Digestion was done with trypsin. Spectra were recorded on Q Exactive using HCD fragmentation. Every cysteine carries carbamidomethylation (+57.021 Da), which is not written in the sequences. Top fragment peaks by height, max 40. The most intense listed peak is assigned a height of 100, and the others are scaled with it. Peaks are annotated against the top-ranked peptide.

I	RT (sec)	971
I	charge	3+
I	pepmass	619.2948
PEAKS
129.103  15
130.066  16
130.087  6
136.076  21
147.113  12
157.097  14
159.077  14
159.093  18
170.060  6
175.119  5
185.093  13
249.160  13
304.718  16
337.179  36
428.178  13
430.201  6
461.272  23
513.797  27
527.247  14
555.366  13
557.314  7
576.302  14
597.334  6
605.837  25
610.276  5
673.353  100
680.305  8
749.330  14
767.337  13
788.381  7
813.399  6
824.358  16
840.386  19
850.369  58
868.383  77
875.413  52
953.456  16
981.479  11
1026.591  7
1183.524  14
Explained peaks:
y1-H2O	129.103
y1-NH3	130.087
immonium Y	136.076
y1	147.113
a2	159.077
y6^2	337.179
int PDTN	428.178
b4	430.201
y4	461.272
int PDTNV	527.247
y5	576.302
y6	673.353
b6	680.305
b7-H2O	749.330
b7	767.337
y7	788.381
a8	840.386
b8-H2O	850.369
b8	868.383
y8	875.413
b9	981.479
b11	1183.524
Peptide candidates: {"DASRYSSTISDPDTNVK": 0.99}
Modifications: none | Calculated monoisotopic mass: 1854.8595 Da | Precursor error: +1.6 ppm | Matched intensity: 71% | Bond coverage: 10 of 16 | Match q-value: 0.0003 | Measured neutral mass: 1854.863 Da | Order not shown by the fragments: D1-R4, Y5-S6, T14-V16